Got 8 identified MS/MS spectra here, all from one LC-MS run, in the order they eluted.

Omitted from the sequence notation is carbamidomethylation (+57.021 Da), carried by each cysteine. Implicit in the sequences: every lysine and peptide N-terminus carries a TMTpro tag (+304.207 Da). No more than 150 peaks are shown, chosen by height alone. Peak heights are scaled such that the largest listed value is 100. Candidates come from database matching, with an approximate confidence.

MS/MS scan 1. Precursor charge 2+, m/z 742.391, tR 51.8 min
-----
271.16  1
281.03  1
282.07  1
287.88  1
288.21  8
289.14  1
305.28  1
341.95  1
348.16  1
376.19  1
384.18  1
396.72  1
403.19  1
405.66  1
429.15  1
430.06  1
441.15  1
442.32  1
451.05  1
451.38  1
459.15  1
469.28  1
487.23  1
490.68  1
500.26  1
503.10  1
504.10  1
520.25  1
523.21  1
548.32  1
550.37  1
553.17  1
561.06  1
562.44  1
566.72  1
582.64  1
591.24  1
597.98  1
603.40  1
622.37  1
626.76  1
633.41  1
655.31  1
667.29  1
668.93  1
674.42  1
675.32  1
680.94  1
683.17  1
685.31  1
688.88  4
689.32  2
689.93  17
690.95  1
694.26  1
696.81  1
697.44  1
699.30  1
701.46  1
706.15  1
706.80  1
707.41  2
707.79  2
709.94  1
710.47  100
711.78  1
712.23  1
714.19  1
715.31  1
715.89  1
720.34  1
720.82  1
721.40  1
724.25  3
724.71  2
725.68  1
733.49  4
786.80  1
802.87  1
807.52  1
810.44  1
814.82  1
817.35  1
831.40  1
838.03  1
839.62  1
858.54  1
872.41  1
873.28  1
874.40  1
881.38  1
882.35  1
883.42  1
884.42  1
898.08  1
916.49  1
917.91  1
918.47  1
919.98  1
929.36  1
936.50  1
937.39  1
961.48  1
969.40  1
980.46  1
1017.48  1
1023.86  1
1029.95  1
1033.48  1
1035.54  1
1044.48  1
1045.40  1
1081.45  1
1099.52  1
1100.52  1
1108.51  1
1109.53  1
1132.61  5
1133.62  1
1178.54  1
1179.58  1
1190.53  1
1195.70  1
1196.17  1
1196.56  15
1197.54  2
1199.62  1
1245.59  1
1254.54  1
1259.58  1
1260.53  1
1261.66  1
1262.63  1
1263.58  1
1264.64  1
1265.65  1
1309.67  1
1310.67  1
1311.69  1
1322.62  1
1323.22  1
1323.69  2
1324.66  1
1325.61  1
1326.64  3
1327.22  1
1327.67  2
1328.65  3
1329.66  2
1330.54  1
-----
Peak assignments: y2 +LR (288.21), b9 (1196.56), p-H2O++ (733.49), b9 13C (1197.54)
Proposed peptides:
1) AM[Oxidation]SEAAVTDLR (very likely, 90%)

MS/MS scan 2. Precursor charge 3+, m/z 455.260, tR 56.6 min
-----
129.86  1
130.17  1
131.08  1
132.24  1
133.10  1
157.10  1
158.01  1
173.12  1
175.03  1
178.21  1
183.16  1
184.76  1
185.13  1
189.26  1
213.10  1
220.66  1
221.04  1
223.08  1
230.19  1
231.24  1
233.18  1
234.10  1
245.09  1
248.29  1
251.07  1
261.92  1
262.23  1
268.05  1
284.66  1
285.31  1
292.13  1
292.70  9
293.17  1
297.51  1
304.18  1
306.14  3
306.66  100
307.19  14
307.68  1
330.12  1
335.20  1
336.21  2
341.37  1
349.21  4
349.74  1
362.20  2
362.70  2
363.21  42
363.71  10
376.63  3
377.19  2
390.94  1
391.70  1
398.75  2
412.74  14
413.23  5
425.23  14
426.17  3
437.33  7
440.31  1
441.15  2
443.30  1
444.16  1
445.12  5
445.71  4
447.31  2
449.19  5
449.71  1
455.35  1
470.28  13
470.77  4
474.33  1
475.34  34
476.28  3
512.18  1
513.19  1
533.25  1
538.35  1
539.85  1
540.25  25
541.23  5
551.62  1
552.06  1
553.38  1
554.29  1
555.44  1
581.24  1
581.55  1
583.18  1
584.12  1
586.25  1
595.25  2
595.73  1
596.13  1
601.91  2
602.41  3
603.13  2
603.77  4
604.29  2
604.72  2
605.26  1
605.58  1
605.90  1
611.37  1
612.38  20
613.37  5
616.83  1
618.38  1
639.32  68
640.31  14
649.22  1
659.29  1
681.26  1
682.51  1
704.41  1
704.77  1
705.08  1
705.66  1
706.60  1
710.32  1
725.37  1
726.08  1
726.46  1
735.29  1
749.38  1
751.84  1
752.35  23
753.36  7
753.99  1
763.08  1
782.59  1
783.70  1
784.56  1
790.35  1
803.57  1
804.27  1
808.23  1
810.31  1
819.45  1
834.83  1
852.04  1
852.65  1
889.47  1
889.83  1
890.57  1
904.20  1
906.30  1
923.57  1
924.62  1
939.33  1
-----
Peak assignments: y3 +YSR (425.23), y4 +D (540.25), y5 +V (639.32), y6 +I (752.35), y6++ (376.63), y7++ +H (445.12), b2 +GI (475.34), b3 +H (612.38), b3++ (306.66), b4++ +I (363.21), b5++ +V (412.74), b6++ +D (470.28), a2 (447.31), y3 13C (426.17), b2 13C (476.28), y4 13C (541.23), b3 13C (613.37), y5 13C (640.31), y6 13C (753.36)
Proposed peptides:
1) GIHIVDYSR (near certain, 99%)

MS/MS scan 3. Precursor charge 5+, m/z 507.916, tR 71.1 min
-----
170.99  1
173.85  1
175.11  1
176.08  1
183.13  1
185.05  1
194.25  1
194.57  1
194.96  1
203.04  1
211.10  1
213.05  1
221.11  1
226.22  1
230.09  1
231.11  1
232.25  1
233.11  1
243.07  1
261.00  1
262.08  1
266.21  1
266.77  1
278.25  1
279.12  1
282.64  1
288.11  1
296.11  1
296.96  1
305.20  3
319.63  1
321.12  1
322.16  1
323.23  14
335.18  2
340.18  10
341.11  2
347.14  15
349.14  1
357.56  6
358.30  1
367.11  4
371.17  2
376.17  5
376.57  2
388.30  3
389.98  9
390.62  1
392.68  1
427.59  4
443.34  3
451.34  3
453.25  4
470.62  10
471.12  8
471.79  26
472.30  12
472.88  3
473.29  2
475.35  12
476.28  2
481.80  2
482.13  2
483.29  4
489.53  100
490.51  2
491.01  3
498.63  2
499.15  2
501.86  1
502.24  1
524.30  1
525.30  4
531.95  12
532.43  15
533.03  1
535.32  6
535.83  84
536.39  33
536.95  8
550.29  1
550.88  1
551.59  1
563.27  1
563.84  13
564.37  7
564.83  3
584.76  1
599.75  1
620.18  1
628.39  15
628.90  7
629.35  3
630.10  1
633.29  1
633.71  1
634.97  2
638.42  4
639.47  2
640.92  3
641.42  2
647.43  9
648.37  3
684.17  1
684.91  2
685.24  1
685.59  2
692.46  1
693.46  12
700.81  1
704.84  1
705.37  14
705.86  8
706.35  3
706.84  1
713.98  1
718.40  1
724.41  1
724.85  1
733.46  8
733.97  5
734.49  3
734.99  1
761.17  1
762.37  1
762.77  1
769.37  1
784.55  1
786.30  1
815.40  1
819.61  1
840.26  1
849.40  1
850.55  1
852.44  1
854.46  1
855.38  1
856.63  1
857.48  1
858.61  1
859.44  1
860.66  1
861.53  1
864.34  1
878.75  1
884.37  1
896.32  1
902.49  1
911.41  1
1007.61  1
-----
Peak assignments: y1 +K (451.34), y3 +PV (647.43), y5++ +TH (443.34), y6++ +G (471.79), y8++ +LA (563.84), y9++ +E (628.39), y11++ +PL (733.46), y11+++ (489.53), b2 +YG (525.30), b3 +I (638.42), b4++ +K (535.83), b6++ +PL (640.92), b7++ +E (705.37), y2-H2O (532.43), b3 13C (639.47), y3 13C (648.37)
Proposed peptides:
1) YGIKPLELAGTHPVK (near certain, 99%)

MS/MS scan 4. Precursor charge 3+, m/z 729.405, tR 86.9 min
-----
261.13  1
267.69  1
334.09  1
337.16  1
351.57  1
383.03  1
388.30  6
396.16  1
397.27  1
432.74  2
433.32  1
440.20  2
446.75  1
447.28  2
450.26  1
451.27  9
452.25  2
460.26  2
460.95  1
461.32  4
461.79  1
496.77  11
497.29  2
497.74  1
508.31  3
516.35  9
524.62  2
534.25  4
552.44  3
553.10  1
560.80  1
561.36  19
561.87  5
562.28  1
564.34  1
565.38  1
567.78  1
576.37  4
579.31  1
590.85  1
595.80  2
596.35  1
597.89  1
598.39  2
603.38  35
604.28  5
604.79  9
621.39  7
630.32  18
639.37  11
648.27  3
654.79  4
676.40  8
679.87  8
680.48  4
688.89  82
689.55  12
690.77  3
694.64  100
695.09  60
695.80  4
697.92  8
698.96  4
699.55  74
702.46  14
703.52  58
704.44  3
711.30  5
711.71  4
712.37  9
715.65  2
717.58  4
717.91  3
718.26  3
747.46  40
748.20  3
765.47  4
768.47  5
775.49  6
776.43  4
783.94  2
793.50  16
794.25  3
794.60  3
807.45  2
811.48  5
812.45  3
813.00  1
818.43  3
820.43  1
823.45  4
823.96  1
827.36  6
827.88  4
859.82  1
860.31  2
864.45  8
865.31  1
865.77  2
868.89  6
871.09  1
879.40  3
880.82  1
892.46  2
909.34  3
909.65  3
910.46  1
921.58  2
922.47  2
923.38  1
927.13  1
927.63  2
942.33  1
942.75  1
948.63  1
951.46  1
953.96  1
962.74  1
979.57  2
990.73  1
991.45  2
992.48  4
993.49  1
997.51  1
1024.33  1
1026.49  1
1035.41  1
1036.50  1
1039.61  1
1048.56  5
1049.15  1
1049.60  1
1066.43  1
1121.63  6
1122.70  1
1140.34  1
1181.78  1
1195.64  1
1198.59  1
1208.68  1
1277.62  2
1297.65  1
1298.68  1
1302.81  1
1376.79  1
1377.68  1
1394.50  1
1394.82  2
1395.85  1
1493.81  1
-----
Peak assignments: y1 +K (451.27), y5 (909.65), y9++ (697.92), b2 +VG (461.32), b6 (921.58), b7 +A (992.48), b7++ (496.77), b8 +E (1121.63), b8++ (561.36), b9 +R (1277.62), b9++ (639.37), y6-NH3 (1048.56), b4-H2O (703.52), b9-H2O++ (630.32), y1 13C (452.25), b4-H2O 13C (704.44), y5 13C (910.46), b7 13C (993.49), b8 13C (1122.70)
Proposed peptides:
1) VGFLAEAERDDLDK (very likely, 95%)

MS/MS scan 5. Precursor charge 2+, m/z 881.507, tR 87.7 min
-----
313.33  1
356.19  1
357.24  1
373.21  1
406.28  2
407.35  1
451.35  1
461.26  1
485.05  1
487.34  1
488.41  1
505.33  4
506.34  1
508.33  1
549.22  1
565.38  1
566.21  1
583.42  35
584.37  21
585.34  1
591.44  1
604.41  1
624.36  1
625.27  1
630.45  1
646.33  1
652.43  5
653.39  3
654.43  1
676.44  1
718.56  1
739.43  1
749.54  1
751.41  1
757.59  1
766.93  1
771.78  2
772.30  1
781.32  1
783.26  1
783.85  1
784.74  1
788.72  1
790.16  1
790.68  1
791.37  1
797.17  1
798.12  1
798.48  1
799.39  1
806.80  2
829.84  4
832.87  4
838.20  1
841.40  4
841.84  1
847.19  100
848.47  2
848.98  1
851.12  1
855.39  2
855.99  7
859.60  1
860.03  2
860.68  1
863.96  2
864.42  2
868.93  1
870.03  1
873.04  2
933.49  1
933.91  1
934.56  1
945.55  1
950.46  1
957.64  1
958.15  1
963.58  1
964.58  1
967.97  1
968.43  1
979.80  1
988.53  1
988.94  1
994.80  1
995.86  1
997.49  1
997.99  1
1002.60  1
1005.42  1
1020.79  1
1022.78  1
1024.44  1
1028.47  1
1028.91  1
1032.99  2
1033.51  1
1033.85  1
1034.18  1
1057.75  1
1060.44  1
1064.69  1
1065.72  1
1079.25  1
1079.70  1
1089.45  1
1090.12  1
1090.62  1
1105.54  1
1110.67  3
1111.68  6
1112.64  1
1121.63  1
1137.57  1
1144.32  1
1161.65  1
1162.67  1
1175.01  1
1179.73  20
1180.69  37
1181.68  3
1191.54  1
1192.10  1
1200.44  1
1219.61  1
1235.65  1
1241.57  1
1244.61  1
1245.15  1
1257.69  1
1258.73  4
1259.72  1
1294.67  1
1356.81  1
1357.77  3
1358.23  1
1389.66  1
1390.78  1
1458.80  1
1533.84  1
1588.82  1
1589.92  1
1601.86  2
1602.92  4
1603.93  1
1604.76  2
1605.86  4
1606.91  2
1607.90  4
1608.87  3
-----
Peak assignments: y5 (583.42), y10 (1110.67), b2 +TV (505.33), b3 +F (652.43), b8 (1179.73), b9-H2O (1258.73), b2 13C (506.34), b3 13C (653.39), b9-H2O 13C (1259.72)
Proposed peptides:
1) TVFPTLTDPLPTR (very likely, 90%)

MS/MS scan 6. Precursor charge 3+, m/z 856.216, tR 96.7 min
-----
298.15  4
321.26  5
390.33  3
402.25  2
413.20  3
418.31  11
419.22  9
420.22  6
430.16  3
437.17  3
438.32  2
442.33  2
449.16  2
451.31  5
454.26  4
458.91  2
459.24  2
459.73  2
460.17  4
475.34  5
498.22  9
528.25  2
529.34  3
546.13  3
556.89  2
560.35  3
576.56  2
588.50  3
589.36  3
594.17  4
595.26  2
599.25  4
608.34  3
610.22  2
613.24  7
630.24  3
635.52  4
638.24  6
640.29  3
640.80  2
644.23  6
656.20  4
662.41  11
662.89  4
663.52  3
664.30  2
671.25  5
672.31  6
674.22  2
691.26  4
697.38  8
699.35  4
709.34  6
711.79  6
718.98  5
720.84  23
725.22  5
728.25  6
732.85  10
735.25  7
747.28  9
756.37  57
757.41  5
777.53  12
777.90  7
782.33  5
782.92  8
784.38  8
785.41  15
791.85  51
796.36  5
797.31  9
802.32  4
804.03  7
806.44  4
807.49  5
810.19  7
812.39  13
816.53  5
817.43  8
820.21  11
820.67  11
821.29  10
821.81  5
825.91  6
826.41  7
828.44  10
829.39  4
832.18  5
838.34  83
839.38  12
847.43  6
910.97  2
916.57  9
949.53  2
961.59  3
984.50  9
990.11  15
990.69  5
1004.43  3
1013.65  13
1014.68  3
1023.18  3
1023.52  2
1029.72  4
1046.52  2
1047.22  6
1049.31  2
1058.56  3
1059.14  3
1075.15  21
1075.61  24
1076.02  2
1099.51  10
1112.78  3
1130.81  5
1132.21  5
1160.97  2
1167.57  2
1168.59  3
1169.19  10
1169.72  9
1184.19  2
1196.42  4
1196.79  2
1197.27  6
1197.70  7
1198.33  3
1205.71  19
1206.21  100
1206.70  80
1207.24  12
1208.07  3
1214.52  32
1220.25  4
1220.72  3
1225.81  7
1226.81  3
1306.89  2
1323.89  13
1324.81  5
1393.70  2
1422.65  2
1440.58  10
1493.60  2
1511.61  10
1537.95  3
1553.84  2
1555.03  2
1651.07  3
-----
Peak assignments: y1 +K (451.31), y3 +LA (635.52), y7 (1013.65), y8 +R (1169.72), y10 +PG (1323.89), y12 +TL (1537.95), y17++ (990.11), y19++ +GL (1075.61), b1 +I (418.31), b2 +G (475.34), b3 +L (588.50), b8 (1029.72), b9 +T (1130.81), b13++ (777.53), a1 (390.33), y6 or b7 (916.57), y7 13C (1014.68), y10 13C (1324.81)
Proposed peptides:
1) IGLGTAVLTLPGRPPALLAK (very likely, 90%)

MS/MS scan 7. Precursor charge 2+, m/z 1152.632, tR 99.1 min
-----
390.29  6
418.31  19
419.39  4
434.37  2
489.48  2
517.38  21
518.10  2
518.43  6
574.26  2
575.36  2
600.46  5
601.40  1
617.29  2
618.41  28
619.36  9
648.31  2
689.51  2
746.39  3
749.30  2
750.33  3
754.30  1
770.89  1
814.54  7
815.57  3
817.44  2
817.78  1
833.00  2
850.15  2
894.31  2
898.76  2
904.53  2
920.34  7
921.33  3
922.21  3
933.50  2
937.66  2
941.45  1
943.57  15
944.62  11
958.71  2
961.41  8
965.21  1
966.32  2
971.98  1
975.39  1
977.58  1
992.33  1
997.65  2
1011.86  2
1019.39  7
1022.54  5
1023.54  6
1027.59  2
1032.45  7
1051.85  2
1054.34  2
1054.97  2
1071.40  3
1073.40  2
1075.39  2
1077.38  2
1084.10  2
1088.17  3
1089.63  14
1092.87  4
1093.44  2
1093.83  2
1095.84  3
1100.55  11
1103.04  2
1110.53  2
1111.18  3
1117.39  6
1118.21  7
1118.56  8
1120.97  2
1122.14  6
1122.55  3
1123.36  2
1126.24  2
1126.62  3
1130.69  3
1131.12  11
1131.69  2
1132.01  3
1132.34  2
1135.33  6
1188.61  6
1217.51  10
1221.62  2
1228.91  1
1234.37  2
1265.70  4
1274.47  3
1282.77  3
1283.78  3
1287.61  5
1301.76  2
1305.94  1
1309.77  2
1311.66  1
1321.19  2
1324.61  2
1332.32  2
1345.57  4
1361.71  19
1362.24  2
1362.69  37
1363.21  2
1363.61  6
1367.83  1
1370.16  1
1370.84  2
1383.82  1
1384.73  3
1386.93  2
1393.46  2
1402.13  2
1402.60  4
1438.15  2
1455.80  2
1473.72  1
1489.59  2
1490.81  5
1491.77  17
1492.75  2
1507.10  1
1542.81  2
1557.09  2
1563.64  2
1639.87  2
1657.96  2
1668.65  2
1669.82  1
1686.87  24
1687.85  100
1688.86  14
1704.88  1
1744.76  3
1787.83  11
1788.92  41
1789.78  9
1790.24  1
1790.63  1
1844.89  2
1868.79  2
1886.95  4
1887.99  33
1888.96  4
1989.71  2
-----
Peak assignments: y5 (749.30), y11 (1361.71), y12 +E (1490.81), y14 +PV (1686.87), y15 +T (1787.83), y16 +V (1886.95), b1 +L (418.31), b2 +V (517.38), b3 +T (618.41), b5 +PV (814.54), b6 +E (943.57), b9 +PLE (1282.77), y7-NH3 (904.53), b3-H2O (600.46), a1 (390.29), b1 13C (419.39), b3-H2O 13C (601.40), b3 13C (619.36), b5 13C (815.57), b6 13C (944.62), b9 13C (1283.78)
Proposed peptides:
1) LVTPVEPLETATTWTWR (near certain, 98%)

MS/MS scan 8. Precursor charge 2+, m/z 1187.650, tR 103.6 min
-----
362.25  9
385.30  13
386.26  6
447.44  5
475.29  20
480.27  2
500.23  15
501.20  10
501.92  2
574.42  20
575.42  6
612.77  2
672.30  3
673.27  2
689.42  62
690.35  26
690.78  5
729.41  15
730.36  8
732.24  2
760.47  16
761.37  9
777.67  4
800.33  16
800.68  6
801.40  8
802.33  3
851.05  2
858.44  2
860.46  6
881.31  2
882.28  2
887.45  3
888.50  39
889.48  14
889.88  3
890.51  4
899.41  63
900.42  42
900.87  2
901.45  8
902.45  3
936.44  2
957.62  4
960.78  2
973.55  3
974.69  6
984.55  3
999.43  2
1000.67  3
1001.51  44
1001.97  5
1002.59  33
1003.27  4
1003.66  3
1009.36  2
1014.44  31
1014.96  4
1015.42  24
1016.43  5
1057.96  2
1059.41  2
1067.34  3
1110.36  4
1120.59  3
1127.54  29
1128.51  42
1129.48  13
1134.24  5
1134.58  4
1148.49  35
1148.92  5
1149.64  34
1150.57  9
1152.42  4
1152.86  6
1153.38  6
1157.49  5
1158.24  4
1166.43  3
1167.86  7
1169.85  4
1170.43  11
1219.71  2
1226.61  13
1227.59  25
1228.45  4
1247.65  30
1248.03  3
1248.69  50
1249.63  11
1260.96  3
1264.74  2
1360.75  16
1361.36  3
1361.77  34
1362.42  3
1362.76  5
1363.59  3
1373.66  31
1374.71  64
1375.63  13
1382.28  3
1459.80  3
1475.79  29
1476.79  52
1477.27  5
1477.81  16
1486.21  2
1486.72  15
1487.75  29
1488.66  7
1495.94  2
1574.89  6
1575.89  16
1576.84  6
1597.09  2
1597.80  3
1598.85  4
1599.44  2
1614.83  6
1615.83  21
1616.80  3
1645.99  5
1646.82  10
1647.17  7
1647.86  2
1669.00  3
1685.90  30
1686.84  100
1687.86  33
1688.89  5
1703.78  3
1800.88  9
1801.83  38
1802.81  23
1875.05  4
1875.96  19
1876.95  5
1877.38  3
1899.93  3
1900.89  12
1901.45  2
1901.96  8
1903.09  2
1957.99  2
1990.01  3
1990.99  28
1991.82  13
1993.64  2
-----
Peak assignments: y3 +IPR (385.30), y4 +D (500.23), y6 +GD (672.30), y7 +G (729.41), y8 +A (800.33), y9 +V (899.41), y10 +D (1014.44), y11 +I (1127.54), y12 +V (1226.61), y13 +F (1373.66), y14 +I (1486.72), y15 +Q (1614.83), y16 +A (1685.90), y17 +D (1800.88), y18 +V (1899.93), b1 +G (362.25), b2 +L (475.29), b3 +V (574.42), b4 +D (689.42), b5 +A (760.47), b6 +Q (888.50), b7 +I (1001.51), b8 +F (1148.49), b9 +V (1247.65), b10 +I (1360.75), b11 +D (1475.79), b12 +V (1574.89), b13 +A (1645.99), b16 +GGD (1875.05), b17 +D (1990.01), y9-H2O (881.31), y15-NH3 (1597.80), b7-NH3 (984.55), a6 (860.46), a7 (973.55), a8 (1120.59), a9 (1219.71), b3 13C (575.42), b4 13C (690.35), y7 13C (730.36), b5 13C (761.37), b6 13C (889.48), y9 13C (900.42)
Proposed peptides:
1) GLVDAQIFVIDVAGGDDIPR (near certain, 99%)

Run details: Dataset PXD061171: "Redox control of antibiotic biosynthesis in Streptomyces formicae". Origin (species): Streptomyces formicae. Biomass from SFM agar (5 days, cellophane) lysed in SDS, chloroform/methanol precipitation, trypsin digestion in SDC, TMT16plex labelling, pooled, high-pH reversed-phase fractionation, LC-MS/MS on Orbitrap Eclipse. Sample conditions: material: whole-cell biomass; medium: SFM agar; time: 5 days growth. The proteins underwent trypsin digestion. How were the spectra acquired? On Orbitrap Eclipse, using CID. Fragment m/z values are accurate only to about 0.5.